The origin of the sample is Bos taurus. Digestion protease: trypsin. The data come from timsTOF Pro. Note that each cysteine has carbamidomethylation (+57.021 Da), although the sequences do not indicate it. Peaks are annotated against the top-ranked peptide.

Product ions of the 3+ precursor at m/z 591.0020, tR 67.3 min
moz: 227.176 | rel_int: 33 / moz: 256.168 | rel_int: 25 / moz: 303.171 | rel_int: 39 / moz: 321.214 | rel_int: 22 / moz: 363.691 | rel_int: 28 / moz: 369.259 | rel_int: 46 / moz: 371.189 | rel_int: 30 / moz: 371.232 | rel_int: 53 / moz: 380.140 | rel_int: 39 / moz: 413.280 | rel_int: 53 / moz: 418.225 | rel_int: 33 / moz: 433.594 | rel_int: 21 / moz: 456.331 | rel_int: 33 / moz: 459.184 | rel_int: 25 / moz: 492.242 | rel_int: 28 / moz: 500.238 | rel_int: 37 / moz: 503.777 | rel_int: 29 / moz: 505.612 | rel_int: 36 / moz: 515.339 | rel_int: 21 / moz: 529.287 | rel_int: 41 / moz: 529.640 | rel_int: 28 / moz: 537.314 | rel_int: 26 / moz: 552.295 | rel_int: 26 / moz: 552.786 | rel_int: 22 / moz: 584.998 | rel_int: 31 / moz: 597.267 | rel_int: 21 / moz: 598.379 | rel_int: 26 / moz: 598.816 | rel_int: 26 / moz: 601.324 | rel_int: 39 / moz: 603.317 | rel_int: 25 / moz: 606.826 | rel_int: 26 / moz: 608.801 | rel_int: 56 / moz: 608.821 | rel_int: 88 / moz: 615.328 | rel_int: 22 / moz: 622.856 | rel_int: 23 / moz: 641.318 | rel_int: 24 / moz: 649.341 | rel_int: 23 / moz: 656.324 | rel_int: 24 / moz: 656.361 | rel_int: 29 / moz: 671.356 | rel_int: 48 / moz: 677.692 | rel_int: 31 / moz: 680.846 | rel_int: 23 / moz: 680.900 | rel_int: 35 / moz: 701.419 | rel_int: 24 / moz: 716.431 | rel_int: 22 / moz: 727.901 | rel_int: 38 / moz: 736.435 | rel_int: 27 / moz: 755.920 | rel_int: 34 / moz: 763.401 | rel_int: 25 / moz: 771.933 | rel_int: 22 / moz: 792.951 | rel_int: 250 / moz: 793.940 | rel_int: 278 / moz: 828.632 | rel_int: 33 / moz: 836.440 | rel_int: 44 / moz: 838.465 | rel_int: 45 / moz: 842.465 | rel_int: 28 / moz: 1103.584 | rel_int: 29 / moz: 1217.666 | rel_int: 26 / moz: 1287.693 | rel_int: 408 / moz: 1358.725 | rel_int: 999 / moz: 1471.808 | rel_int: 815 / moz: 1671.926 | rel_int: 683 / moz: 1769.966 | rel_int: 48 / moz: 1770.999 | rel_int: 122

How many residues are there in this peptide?
17 residues long.

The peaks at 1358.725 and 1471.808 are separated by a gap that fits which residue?
Delta = 113.083; match: leucine or isoleucine (L/I) (residue mass 113.084).

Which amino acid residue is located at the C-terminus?
Q = glutamine.

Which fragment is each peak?
701.419 y6+; 1103.584 y10+; 552.295 y10++; 608.821 y11++; 1287.693 y12+; 1358.725 y13+; 1471.808 y14+; 792.951 y15++; 1671.926 y16+; 413.280 b4+; 842.465 y8-NH3+; 671.356 y13-NH3++; 727.901 y14-NH3++; 584.998 p-H2O+++; 1770.999 p+; 227.176 internal IL; 371.189 internal AAID

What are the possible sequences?
- VSILAAIDEASKKLNAQ: 98%

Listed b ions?
b4.

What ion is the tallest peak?
Assignment for m/z 1358.725: y13+, i.e. the last 13 residues (AAIDEASKKLNAQ), charge 1+.